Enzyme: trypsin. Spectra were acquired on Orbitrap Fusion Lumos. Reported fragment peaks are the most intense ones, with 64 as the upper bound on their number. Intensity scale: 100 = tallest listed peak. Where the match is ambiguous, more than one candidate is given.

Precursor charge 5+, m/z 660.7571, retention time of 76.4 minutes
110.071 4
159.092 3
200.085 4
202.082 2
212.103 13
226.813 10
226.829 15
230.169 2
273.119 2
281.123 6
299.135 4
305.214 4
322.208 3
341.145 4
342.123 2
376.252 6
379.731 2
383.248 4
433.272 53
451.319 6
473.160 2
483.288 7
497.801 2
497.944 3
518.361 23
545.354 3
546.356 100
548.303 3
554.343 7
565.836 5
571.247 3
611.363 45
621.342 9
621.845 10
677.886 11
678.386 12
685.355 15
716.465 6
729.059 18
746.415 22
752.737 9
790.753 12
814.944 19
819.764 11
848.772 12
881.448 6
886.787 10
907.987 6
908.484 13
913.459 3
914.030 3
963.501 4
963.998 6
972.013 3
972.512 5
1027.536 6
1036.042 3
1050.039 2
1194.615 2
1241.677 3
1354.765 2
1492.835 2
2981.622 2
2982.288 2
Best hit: (tmtpro)-AGLPNSSNALQQWHHLFEAEGTK(tmtpro)R
Reliability: very high
Mass error: +1.1 ppm | Bonds covered: 12 of 23 | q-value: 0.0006 | Neutral mass: 3298.749 Da | Residues whose order the peaks leave open: P4-L10, F17-E18, A19-E20, G21-R24
Annotation:
110.071 4 Imm-H
159.092 3 Imm-W
200.085 4 unassigned
202.082 2 internal NS
212.103 13 internal PN
226.813 10 unassigned
226.829 15 unassigned
230.169 2 unassigned
273.119 2 internal SNA
281.123 6 internal PNS-H2O
299.135 4 internal PNS
305.214 4 whole tag
322.208 3 unassigned
341.145 4 unassigned
342.123 2 unassigned
376.252 6 b1+
379.731 2 unassigned
383.248 4 y4++
433.272 53 b2+
451.319 6 unassigned
473.160 2 unassigned
483.288 7 y6++
497.801 2 unassigned
497.944 3 y10+++
518.361 23 a3+
545.354 3 unassigned
546.356 100 b3+
548.303 3 unassigned
554.343 7 unassigned
565.836 5 unassigned
571.247 3 internal PNSSNA
611.363 45 unassigned
621.342 9 y8++
621.845 10 y8++ isotope
677.886 11 y9++
678.386 12 y9++ isotope
685.355 15 unassigned
716.465 6 unassigned
729.059 18 unassigned
746.415 22 y10++
752.737 9 unassigned
790.753 12 unassigned
814.944 19 y11++
819.764 11 unassigned
848.772 12 unassigned
881.448 6 unassigned
886.787 10 unassigned
907.987 6 y12++
908.484 13 y12++ isotope
913.459 3 unassigned
914.030 3 unassigned
963.501 4 y13-NH3++
963.998 6 y13-NH3++ isotope
972.013 3 y13++
972.512 5 y13++ isotope
1027.536 6 unassigned
1036.042 3 y14++
1050.039 2 unassigned
1194.615 2 b19-H2O++
1241.677 3 y8+
1354.765 2 y9+
1492.835 2 unassigned
2981.622 2 unassigned
2982.288 2 unassigned